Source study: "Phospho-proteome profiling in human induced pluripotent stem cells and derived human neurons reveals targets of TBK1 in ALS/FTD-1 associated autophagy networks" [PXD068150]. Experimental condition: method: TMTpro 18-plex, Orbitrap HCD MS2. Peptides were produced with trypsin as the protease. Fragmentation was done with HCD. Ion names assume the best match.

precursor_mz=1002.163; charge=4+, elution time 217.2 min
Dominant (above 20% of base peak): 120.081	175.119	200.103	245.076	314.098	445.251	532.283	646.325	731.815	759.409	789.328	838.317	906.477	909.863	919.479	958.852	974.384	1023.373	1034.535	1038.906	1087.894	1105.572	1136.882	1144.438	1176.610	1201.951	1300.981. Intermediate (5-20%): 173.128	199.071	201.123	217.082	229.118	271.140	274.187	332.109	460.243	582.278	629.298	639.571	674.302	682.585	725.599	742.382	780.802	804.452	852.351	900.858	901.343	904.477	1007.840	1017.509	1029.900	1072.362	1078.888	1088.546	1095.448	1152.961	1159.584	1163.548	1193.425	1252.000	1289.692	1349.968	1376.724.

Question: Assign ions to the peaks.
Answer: 175.12 -> y1; 274.19 -> y2; 445.25 -> y4; 532.28 -> y5; 646.33 -> y6; 759.41 -> y7; 906.48 -> y8; 1034.54 -> y9; 1105.57 -> y10; 1176.61 -> y11; 1289.69 -> y12; 1376.72 -> y13; 804.45 -> b4; 919.48 -> b5; 460.24 -> b5++; 1163.55 -> b7; 582.28 -> b7++; 780.80 -> b10++; 838.32 -> b11++; 1007.84 -> b14++; 1072.36 -> b15++; 1136.88 -> b16++; 1193.43 -> b17++; 629.30 -> y6-NH3; 742.38 -> y7-NH3; 1017.51 -> y9-NH3; 1088.55 -> y10-NH3; 1159.58 -> y11-NH3; 674.30 -> b9-H3PO4++; 731.82 -> b10-H3PO4++; 789.33 -> b11-H3PO4++; 901.34 -> b13-H3PO4++; 958.85 -> b14-H3PO4++; 1023.37 -> b15-H3PO4++; 1087.89 -> b16-H3PO4++; 1144.44 -> b17-H3PO4++; 1201.95 -> b18-H3PO4++; 1349.97 -> b20-H2O++; 173.13 -> int. SL-CO; 199.07 -> int. ES-H2O; 200.10 -> int. AQ; 201.12 -> int. SL; 217.08 -> int. ES; 229.12 -> int. ID; 245.08 -> int. ED; 271.14 -> int. AAQ; 314.10 -> int. DES-H2O; 332.11 -> int. DES; 120.08 -> imm. F

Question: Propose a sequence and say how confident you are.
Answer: [TMTpro]-VREDDEDS[Phospho]DDDGS[Phospho]DEEIDESLAAQFLNSGNVR (99%)

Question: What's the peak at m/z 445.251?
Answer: That peak, m/z 445.251, is y4: the last 4 residues (GNVR), charge 1+.